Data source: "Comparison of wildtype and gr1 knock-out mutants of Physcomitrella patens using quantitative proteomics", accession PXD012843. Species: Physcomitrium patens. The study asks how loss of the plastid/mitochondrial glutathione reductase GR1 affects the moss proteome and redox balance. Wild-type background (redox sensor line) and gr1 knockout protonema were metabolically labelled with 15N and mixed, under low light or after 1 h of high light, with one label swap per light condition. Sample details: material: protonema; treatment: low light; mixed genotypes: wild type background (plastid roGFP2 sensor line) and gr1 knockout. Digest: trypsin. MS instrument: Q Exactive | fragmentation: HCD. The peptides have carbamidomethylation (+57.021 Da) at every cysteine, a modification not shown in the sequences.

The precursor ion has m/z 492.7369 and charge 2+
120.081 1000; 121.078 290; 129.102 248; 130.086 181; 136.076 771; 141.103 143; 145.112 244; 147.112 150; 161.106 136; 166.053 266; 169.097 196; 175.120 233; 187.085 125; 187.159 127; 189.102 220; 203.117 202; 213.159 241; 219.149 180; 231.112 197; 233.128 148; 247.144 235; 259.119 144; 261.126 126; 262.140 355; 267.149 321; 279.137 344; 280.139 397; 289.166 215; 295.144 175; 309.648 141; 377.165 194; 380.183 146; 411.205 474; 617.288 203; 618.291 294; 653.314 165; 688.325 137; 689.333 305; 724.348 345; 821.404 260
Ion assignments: 136.076 (imm(Y)); 411.205 (y7^2); 262.140 (y2); 724.348 (y6); 821.404 (y7); 129.102 (y1-H2O); 377.165 (y3); 130.086 (y1-NH3); 653.314 (y5); 147.112 (y1); 233.128 (a2); 261.126 (b2)
Putative peptide: YPAYLDDK - 50%; or YPAYIDDK - 50%
Neutral mass: 983.459 Da